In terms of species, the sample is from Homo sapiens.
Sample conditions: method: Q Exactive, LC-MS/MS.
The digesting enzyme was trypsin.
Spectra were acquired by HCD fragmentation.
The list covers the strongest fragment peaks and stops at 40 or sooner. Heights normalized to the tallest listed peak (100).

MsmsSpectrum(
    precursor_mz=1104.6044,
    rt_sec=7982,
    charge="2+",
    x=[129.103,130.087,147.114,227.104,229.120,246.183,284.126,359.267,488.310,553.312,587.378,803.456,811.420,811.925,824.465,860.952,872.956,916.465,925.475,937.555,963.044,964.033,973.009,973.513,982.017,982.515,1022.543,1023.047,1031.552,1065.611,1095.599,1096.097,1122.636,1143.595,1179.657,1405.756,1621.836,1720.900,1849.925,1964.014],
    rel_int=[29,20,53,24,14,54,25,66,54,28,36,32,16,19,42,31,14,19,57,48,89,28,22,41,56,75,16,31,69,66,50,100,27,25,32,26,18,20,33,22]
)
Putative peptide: GPEIRTGILQGGPESEVELVK - confident, 99%
Modifications: none
Calculated mass: 2207.1798 Da
Precursor mass error: +6.6 ppm
Intensity explained: 96%
Protein: Pyruvate kinase PKLR (PKLR, P30613)
Order taken from the database: G1-E3, I4-R5, T6-I8, P13-E14, S15-E16
Ions assigned: 147.114 (y1); 246.183 (y2); 359.267 (y3); 488.310 (y4); 587.378 (y5); 803.456 (y7); 1143.595 (y11); 963.044 (y18^2); 284.126 (b3); 553.312 (b5); 824.465 (b8); 937.555 (b9); 1065.611 (b10); 1122.636 (b11); 1179.657 (b12); 1405.756 (b14); 1621.836 (b16); 811.420 (b16^2); 1720.900 (b17); 860.952 (b17^2); 1849.925 (b18); 925.475 (b18^2); 982.017 (b19^2); 1031.552 (b20^2); 129.103 (y1-18); 130.087 (y1-17); 916.465 (b18-18^2); 973.009 (b19-18^2); 1022.543 (b20-18^2); 1023.047 (b20-17^2); 1095.599 (precursor-18^2); 1096.097 (precursor-17^2); 227.104 (internal-PE); 229.120 (internal-EV); 811.925 (b16^2 M+1); 973.513 (b19-18^2 M+1); 982.515 (b19^2 M+1)